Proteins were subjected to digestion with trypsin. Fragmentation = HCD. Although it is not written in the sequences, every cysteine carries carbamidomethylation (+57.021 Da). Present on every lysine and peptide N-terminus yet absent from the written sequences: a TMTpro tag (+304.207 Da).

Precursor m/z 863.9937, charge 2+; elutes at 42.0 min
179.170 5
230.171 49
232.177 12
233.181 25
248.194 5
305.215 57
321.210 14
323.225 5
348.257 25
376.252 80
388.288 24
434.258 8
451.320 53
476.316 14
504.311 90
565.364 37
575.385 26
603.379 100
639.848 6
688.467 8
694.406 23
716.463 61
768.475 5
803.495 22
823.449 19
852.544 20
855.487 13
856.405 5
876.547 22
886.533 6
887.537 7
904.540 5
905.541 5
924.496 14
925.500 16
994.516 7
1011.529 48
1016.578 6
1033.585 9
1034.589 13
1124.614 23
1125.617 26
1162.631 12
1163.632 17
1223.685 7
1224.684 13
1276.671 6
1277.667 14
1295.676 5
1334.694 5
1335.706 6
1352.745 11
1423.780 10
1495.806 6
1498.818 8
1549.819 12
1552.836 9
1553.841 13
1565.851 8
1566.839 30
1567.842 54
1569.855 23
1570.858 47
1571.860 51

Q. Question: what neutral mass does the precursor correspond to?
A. Computed: 1725.973 Da. Method: (m/z − 1.00728) × 2.

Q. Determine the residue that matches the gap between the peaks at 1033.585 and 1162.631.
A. Subtraction gives 129.046, which matches the residue mass of glutamate (E) (129.043).

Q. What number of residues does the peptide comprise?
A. Length: 10 residues.

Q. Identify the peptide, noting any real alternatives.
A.
* AQVISTEENK [99%]

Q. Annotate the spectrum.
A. 603.379 is b3+ | 504.311 is b2+ | 376.252 is b1+ | 716.463 is b4+ | 305.215 is intact tag | 451.320 is y1+ | 1011.529 is y6+ | 565.364 is y2+ | 575.385 is a3+ | 1125.617 is y7+ isotope | 348.257 is a1+ | 1124.614 is y7+ | 694.406 is y3+ | 803.495 is b5+ | 876.547 is a6+ | 823.449 is y4+ | 1163.632 is b8+ isotope | 925.500 is y5+ isotope | 924.496 is y5+ | 476.316 is a2+ | 855.487 is precursor-NH3++ | 1162.631 is b8+ | 1033.585 is b7+ | 688.467 is a4+ | 1223.685 is y8+ | 1276.671 is b9+ | 886.533 is b6-H2O+ | 905.541 is b6+ isotope | 904.540 is b6+

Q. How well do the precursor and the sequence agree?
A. The calculated m/z is 863.9952, so the error is -1.7 ppm.

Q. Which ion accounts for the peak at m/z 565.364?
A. Identity of m/z 565.364: y2+ - the last 2 residues (NK), charge 1+.

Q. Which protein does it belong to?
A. Tudor domain-containing protein 7 (TDRD7, Q8NHU6, Homo sapiens), residues 532 to 541.